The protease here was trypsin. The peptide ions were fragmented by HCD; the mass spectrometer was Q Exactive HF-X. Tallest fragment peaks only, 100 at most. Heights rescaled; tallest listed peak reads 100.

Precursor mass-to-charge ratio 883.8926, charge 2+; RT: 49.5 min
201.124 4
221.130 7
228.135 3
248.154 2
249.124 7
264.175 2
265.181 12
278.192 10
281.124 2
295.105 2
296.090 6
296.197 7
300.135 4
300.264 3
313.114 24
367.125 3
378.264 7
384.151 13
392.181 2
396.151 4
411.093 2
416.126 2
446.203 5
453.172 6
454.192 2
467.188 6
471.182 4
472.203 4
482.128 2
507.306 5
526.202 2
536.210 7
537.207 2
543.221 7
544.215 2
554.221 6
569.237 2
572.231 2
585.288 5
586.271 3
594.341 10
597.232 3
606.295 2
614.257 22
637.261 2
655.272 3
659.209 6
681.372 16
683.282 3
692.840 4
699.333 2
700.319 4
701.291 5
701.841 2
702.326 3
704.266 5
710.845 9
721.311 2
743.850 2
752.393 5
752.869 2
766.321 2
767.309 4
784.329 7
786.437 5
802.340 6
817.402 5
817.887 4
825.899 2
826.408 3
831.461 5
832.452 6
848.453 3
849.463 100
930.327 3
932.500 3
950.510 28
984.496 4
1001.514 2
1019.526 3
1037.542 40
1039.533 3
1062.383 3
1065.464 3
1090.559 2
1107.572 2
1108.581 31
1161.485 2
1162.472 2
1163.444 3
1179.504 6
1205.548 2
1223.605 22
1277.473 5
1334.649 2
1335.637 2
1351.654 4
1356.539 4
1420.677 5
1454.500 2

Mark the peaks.
221.130: a2, 228.135: int LN, 248.154: y2-NH3, 249.124: b2, 265.181: y2, 378.264: y3, 411.093: int S[+79.9663]QD, 416.126: b3, 446.203: b4-H3PO4, 472.203: int PASSE, 482.128: int S[+79.9663]QDA, 507.306: y4, 585.288: int PASSEL, 594.341: y5, 659.209: b5, 681.372: y6, 710.845: y14-H3PO4^2, 849.463: y8, 932.500: y9-H2O, 950.510: y9, 1019.526: y10-H2O, 1037.542: y10, 1108.581: y11, 1223.605: y12, 1334.649: y13-NH3, 1351.654: y13, 1420.677: y14-H3PO4

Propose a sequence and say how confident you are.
{"FTS[+79.9663]QDASTPASSELNK[+4.0251]": "99%"}